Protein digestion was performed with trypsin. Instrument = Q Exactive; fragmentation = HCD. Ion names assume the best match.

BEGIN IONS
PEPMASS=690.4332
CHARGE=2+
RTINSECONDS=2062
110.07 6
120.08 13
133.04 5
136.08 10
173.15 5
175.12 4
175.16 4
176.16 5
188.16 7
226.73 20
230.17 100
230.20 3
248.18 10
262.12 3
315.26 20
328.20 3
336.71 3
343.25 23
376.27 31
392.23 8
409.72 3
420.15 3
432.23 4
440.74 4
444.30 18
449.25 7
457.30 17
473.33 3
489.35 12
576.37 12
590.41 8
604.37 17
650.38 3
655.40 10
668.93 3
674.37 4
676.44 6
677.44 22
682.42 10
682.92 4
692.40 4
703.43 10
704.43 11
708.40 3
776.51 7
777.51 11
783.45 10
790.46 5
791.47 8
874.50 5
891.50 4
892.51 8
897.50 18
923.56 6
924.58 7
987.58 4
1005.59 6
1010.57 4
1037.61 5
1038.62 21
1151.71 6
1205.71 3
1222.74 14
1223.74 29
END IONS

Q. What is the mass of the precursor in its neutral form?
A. Neutral mass: 1378.852 Da; formula: (m/z − 1.00728) × 2.

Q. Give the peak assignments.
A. 376.27 (y1+ +K[TMT6plex]); 489.35 (y2+ +L); 590.41 (y3+ +T); 677.44 (y4+ +S); 776.51 (y5+ +V); 923.56 (y6+ +F); 1037.61 (y7+ +N); 343.25 (b1+ +[TMT6plex]-I); 457.30 (b2+ +N); 604.37 (b3+ +F); 703.43 (b4+ +V); 790.46 (b5+ +S); 891.50 (b6+ +T); 874.50 (b6-NH3+); 987.58 (b7-NH3+); 315.26 (a1+); 576.37 (a3+); 120.08 (imm F); 230.17 (intact tag)

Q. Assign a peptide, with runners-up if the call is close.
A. [TMT6plex]-INFVSTLK[TMT6plex], probability 99%

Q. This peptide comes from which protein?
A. NADH dehydrogenase [ubiquinone] iron-sulfur protein 4, mitochondrial (FRO1, Q9FJW4), residues 76 to 83; it is shared, with other genes numbering 1.

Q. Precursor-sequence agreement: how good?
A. A theoretical m/z of 690.4368 puts the error at -5.2 ppm.

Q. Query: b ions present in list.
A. b1, b2, b3, b4, b5 and b6.